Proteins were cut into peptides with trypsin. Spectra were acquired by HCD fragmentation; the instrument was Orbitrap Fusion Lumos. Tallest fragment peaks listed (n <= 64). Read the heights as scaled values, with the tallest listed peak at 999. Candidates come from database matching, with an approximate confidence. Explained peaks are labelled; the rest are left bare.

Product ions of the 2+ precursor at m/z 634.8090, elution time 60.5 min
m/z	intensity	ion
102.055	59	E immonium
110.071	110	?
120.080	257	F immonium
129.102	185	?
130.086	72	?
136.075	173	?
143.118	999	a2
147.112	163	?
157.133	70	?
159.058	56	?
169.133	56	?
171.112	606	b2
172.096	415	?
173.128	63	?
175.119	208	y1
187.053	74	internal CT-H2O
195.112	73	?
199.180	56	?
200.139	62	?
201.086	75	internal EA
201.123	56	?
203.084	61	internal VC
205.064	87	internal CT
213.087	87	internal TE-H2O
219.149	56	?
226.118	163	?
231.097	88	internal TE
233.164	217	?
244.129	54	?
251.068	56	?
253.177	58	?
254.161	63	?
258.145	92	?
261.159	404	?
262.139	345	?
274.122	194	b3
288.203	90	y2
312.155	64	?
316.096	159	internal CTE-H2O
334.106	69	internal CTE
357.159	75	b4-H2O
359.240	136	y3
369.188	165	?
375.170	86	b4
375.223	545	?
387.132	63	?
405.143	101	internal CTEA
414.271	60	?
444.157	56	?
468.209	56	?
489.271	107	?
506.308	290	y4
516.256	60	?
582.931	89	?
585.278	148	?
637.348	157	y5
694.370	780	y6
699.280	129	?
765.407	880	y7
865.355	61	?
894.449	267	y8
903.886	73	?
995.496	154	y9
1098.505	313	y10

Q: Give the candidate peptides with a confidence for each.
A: AVCTEAGMFALR 99%

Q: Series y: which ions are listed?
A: y1, y2, y3, y4, y5, y6, y7, y8, y9 and y10.